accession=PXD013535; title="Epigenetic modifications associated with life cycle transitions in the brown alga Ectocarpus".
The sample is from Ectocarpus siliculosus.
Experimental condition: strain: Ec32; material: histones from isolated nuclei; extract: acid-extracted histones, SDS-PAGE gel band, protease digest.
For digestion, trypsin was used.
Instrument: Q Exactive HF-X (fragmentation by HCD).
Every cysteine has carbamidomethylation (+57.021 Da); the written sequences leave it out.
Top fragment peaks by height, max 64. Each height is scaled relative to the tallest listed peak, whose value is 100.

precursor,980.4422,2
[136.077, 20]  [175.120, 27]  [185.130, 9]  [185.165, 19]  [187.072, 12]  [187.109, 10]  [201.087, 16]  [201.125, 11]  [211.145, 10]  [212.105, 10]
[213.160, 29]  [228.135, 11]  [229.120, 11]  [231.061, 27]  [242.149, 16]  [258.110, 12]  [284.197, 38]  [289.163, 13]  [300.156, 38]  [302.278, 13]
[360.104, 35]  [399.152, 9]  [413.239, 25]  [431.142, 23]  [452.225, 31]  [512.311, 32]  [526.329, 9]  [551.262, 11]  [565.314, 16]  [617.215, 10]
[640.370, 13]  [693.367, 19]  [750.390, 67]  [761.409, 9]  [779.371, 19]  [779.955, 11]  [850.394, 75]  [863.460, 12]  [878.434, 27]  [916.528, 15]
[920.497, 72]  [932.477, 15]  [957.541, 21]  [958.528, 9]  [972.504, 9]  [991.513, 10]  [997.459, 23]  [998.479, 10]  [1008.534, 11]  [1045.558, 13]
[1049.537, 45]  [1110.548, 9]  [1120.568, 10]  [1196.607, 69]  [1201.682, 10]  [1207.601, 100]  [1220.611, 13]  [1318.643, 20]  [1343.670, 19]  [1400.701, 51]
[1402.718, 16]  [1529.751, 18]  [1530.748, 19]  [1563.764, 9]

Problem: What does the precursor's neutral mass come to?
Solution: 1958.870 Da, from (m/z − 1.00728) × 2.

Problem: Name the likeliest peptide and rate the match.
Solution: DN[Deamidated]EAEGFFEGLGGAIYNR
P(correct): 98%

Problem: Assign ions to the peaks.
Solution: y1 at 175.120; y2 at 289.163; y3 at 452.225; y4 at 565.314; y6 at 693.367; y7 at 750.390; y9 at 920.497; y10 at 1049.537; y11 at 1196.607; y12 at 1343.670; y13 at 1400.701; y14 at 1529.751; b2 at 231.061; b3 at 360.104; b4 at 431.142; b6 at 617.215; internal AI at 185.130; internal EG at 187.072; internal EA at 201.087; internal GLG at 228.135; internal GAI at 242.149; internal AEG at 258.110; internal EGL at 300.156; Imm-Y at 136.077; y14 isotope at 1530.748